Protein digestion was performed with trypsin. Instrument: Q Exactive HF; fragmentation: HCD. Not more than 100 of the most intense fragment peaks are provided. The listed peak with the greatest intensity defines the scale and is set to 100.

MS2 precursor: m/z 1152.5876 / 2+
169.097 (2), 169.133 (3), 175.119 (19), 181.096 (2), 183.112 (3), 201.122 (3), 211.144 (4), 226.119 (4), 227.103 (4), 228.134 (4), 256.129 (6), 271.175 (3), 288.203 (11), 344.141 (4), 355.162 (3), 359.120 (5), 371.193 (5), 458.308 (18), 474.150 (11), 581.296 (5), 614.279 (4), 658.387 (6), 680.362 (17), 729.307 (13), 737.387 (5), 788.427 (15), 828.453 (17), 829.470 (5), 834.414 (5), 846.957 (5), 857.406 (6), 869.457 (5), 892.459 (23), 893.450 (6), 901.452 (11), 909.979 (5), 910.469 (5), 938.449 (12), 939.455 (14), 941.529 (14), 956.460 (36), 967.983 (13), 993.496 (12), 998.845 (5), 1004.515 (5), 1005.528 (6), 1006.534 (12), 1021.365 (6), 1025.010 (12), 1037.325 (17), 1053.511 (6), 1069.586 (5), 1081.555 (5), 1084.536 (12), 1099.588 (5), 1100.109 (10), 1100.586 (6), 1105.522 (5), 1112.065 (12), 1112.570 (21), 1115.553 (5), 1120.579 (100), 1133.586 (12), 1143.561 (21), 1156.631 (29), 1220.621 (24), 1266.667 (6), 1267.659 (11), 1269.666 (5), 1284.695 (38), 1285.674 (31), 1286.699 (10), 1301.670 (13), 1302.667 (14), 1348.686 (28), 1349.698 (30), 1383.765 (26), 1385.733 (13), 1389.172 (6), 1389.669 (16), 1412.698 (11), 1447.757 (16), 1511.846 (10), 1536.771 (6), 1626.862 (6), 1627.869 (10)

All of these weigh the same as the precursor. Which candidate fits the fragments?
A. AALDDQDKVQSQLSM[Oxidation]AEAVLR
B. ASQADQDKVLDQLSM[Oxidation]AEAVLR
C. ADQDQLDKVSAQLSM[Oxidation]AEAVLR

Select A (AALDDQDKVQSQLSM[Oxidation]AEAVLR).

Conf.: high, 90%
What each peak is: y1 (175.119); y2-NH3 (271.175); y2 (288.203); int DDQ (359.120); b4 (371.193); y4 (458.308); int DDQD (474.150); b6 (614.279); y6 (658.387); b7 (729.307); y14^2 (788.427); y8-CH4SO (828.453); b8 (857.406); y8 (892.459); y16-NH3^2 (901.452); y16^2 (909.979); b9-H2O (938.449); b9-NH3 (939.455); b9 (956.460); y9 (1005.528); y18^2 (1025.010); y19^2 (1081.555); b10 (1084.536); precursor-CH4SO^2 (1120.579); y10 (1133.586); precursor-H2O^2 (1143.561); y11-CH4SO (1156.631); y11 (1220.621); y12-CH4SO (1284.695); y12 (1348.686); y12 M+1 (1349.698); y13-CH4SO (1383.765); b13 (1412.698); y13 (1447.757); y14-CH4SO (1511.846)